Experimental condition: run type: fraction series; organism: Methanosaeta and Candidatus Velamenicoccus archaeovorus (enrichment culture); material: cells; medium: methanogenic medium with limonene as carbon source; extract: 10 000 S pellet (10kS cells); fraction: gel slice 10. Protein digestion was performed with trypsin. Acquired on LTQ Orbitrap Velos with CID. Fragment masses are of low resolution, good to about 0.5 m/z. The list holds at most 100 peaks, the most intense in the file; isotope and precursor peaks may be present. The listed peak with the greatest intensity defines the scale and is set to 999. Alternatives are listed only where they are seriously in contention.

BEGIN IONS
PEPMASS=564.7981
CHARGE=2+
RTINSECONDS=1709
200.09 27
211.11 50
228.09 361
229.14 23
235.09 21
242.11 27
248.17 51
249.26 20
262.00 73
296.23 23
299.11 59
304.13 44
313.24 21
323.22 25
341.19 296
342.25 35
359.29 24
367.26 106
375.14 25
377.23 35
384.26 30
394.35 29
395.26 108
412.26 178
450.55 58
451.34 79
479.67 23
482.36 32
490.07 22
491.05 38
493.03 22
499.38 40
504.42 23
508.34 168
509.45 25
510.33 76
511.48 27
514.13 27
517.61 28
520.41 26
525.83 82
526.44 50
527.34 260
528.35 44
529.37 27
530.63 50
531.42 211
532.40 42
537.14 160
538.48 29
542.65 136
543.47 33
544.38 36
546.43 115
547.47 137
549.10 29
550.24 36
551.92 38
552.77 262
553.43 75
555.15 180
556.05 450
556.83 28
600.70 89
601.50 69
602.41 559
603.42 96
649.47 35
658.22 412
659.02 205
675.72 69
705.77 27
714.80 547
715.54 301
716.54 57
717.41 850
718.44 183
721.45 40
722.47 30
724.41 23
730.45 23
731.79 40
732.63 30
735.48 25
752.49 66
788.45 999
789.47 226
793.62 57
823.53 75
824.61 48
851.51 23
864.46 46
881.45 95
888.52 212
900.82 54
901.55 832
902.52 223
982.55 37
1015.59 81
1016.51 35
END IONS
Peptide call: INLADPQETK
How sure: 99%
Chemical formula: C48H81N13O18
Precursor error: -0.5 ppm
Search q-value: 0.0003
Order taken from the database: P6-Q7
Matched peaks:
- 211.11: b2-NH3
- 228.09: b2
- 248.17: y2
- 313.24: a3
- 323.22: b3-H2O
- 341.19: b3
- 377.23: y3
- 394.35: b4-H2O
- 395.26: b4-NH3
- 412.26: b4
- 508.34: y9 2+
- 510.33: b5-NH3
- 511.48: b5-NH3 13C
- 527.34: b5
- 528.35: b5 13C
- 556.05: precursor-H2O 2+
- 602.41: y5
- 603.42: y5 13C
- 717.41: y6
- 718.44: y6 13C
- 735.48: b7-NH3
- 752.49: b7
- 788.45: y7
- 789.47: y7 13C
- 864.46: b8-NH3
- 881.45: b8
- 901.55: y8
- 902.52: y8 13C
- 982.55: b9
- 1015.59: y9
- 1016.51: y9 13C